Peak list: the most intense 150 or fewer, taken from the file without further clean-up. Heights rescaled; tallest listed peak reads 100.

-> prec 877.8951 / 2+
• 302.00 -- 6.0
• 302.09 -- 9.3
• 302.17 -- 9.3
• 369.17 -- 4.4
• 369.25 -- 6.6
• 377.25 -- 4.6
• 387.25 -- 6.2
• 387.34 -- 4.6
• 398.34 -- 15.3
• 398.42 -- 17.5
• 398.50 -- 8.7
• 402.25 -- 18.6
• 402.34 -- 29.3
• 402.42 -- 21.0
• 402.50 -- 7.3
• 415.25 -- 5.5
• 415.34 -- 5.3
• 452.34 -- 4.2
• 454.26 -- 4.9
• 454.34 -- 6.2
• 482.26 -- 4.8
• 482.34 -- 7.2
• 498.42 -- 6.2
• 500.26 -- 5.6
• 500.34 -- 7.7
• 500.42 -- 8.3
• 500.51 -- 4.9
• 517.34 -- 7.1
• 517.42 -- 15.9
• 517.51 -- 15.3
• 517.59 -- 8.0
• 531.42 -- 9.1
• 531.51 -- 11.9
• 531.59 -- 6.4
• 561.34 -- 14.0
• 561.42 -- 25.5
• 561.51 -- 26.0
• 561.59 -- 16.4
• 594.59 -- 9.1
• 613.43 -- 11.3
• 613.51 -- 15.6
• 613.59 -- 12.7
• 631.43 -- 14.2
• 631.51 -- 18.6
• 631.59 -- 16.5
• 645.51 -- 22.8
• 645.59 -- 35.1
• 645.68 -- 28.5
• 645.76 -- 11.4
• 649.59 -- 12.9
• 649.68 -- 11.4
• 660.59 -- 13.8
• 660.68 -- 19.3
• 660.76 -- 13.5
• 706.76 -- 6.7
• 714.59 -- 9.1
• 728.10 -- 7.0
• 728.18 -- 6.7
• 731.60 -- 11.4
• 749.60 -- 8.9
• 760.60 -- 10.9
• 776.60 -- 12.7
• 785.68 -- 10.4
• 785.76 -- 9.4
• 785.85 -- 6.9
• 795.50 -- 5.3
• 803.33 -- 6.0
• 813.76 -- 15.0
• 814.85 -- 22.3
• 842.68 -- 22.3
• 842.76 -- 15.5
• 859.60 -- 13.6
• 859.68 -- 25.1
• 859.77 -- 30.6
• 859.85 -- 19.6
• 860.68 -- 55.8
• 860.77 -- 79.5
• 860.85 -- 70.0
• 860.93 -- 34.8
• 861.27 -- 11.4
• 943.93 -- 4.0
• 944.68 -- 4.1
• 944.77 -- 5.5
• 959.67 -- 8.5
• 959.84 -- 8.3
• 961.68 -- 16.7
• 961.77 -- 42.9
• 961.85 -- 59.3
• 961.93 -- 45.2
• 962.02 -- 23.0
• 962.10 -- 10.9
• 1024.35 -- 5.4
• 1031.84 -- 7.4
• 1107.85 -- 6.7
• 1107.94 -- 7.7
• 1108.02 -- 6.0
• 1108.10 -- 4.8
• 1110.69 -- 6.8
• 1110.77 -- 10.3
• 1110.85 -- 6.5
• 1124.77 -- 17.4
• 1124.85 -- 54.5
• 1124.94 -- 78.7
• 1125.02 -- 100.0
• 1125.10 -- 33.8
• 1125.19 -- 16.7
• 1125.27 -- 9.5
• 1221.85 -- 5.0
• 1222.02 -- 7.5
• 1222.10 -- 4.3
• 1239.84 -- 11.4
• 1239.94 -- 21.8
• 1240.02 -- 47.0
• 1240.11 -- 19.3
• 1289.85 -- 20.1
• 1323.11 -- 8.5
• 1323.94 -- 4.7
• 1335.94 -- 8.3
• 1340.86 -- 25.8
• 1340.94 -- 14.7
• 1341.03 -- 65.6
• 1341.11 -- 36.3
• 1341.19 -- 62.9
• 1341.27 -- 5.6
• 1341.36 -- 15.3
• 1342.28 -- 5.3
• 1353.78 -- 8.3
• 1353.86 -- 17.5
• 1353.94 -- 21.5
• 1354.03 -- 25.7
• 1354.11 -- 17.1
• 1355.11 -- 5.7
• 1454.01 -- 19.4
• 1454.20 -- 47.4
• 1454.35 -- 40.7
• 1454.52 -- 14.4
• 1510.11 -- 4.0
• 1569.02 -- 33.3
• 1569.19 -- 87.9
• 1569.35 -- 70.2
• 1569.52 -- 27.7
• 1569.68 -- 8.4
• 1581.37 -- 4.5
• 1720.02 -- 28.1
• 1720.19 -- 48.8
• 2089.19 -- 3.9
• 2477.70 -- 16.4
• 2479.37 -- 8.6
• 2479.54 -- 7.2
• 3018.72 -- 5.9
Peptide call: ADDITDYSNDKDGVAR (fairly high)
Formula: C71H111N21O31 | Calculated monoisotopic mass: 1753.7755 Da | Matched intensity: 22% | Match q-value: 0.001 | Source protein: HAD hydrolase, IIB family protein (TS59_0073, A0AAE2JT41) | Precursor neutral mass: 1753.776 Da | Cleavage: one end was not made by the enzyme | Order not fixed by the main ion series: S8-N9, G13-V14, A15-R16
Fragment assignments:
402.42  y4
517.42  y5
645.59  y6
760.60  y7
961.85  y9
1125.02  y10
1240.02  y11
1341.03  y12
1454.01  y13
1569.19  y14
842.68  y15²⁺
415.34  b4
631.51  b6
1110.77  b10
1354.03  b12
1510.11  b14
500.51  y5-NH3
943.93  y9-H2O
944.77  y9-NH3
1107.94  y10-NH3
498.42  b5-H2O
613.51  b6-H2O
776.60  b7-H2O
1335.94  b12-H2O

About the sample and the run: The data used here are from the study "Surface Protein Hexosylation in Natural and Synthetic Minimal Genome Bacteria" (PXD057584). Species in the dataset: Mycoplasmoides genitalium G37 and Mycoplasma mycoides subsp. capri str. GM12. The study tests whether the surface protein hexosylation system, which uses hexoses cleaved from exogenous oligosaccharides, is conserved in minimal-genome mycoplasmas, including the synthetic minimal bacterium JCVI-Syn3A. Membrane-enriched proteins were digested and analysed by LC-MS/MS to find hexosylated peptides and sites. The sample: strain: JCVI-Syn3A; material: membrane-enriched cell fraction; genotype: synthetic minimal genome; medium: SP4 medium with 3 mg/mL maltose; time: stationary phase; extract: trypsin/Lys-C digest, C18 cleanup. Proteins were digested with trypsin. The instrument in this experiment was LTQ Orbitrap Velos Pro. Fragment tolerance: 0.5 m/z.